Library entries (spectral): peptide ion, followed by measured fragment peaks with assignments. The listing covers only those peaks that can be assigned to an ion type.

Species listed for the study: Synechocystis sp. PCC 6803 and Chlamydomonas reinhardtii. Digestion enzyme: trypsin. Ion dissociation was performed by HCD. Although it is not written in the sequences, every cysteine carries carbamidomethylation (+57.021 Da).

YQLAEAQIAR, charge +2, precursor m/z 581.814
> <136.08, 0.83> "Imm-Y"
> <175.12, 0.09> "y1"
> <292.13, 0.42> "b2"
> <491.28, 0.06> "y9-H2O(2+)"
> <558.33, 0.19> "y5"
> <687.38, 0.23> "y6"
> <758.41, 0.46> "y7"
> <871.50, 1.00> "y8"
> <982.53, 0.16> "y9-NH3"
Match confidence: very strong

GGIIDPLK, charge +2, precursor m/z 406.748
> <130.09, 0.10> "y1-NH3"
> <147.11, 0.22> "y1"
> <183.15, 0.10> "internal PL-CO"
> <211.14, 0.19> "internal PL"
> <228.13, 0.12> "b3"
> <357.25, 1.00> "y3"
> <472.28, 0.28> "y4"
> <585.36, 0.49> "y5"
Match confidence: very strong

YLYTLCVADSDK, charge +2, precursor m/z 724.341
> <129.10, 0.03> "y1-H2O"
> <133.04, 0.03> "Imm-C(cam)"
> <136.08, 1.00> "Imm-Y"
> <147.11, 0.04> "y1"
> <187.14, 0.03> "internal TL-CO"
> <215.14, 0.02> "internal TL"
> <232.11, 0.02> "internal CV-CO"
> <237.12, 0.07> "internal YT-CO"
> <247.11, 0.05> "internal YT-H2O"
> <249.16, 0.76> "a2"
> <260.11, 0.03> "internal CV"
> <262.14, 0.02> "y2"
> <265.12, 0.07> "internal YT"
> <274.12, 0.03> "internal LC"
> <277.15, 0.32> "b2"
> <331.14, 0.03> "internal CVA"
> <349.17, 0.10> "y3"
> <360.19, 0.07> "internal LYT-H2O"
> <375.17, 0.04> "internal TLC"
> <378.20, 0.04> "internal LYT"
> <440.22, 0.03> "b3"
> <446.17, 0.03> "internal CVAD"
> <464.20, 0.11> "y4"
> <517.22, 0.02> "y5-H2O"
> <523.25, 0.02> "b4-H2O"
> <535.23, 0.24> "y5"
> <538.23, 0.02> "internal YTLC"
> <541.26, 0.02> "b4"
> <586.27, 0.02> "y10(2+)"
> <634.30, 0.15> "y6"
> <777.31, 0.02> "y7-NH3"
> <794.33, 0.35> "y7"
> <907.42, 0.29> "y8"
> <1008.46, 0.35> "y9"
> <1153.52, 0.06> "y10-H2O"
> <1171.53, 0.47> "y10"
> <1284.61, 0.04> "y11"
Match confidence: very strong